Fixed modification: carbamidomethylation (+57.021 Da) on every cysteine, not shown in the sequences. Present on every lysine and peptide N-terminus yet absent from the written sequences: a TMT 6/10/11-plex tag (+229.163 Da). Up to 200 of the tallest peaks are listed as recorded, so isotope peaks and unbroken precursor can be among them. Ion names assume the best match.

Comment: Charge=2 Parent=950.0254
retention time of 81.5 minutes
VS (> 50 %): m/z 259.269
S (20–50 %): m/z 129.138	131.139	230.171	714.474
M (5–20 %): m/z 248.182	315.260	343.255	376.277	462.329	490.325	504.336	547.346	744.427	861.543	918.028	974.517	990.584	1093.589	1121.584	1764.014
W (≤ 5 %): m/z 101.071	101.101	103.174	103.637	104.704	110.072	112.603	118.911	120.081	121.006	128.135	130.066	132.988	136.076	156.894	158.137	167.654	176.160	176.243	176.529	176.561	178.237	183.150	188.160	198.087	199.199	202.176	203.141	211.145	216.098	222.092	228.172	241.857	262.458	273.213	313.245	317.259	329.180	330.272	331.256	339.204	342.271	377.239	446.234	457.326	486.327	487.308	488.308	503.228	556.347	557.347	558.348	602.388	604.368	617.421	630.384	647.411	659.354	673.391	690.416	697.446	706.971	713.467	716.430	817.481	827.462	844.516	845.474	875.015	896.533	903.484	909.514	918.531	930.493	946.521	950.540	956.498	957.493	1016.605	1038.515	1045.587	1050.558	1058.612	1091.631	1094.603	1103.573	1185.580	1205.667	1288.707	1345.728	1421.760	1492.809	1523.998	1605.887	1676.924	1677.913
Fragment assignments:
intact tag	230.17
reporter ion	131.14
y4	714.47
reporter ion	129.14
b7-CH4SO	974.52
b1	343.26
a1	315.26
y1	376.28
b8-CH4SO	1121.58
y5	861.54
y2	504.34
precursor-CH4SO(2+)	918.03
b2	490.33
b3	547.35
a2	462.33
y6	990.58
b5-CH4SO	744.43
b4-CH4SO	630.38
precursor-CH4SO(2+) 13C	918.53
b6-CH4SO	845.47
y3	617.42
y7	1091.63
y2-NH3	487.31
y10-CH4SO	1345.73
internal PLQ	339.20
b7	1038.52
Imm-F	120.08
y11-CH4SO	1492.81
y8	1205.67
b8	1185.58
y9-CH4SO	1288.71
y4-NH3	697.45
y5-NH3	844.52
reporter ion	128.14
y2-H2O	486.33
Imm-Q	101.07
y2-NH3 13C	488.31
Sequences that fit:
- LFGM(ox)NTEFPLQK | 99%
Chemical formula: C82[13C]8H141N17[15N]2O23S; Theoretical neutral mass: 1898.0378 Da; Error: -0.8 ppm; Bonds covered: 11 of 11; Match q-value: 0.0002; Organism: Bacillus subtilis; Stretches of unproven order: none

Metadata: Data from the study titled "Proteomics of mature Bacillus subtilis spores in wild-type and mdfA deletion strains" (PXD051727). This sample is of Bacillus subtilis PY79 origin. The sample: strain: PY79; material: mature spores; extract: high pH reversed-phase peptide fraction; fraction: 7. Protease used: trypsin. Measured on Orbitrap Fusion.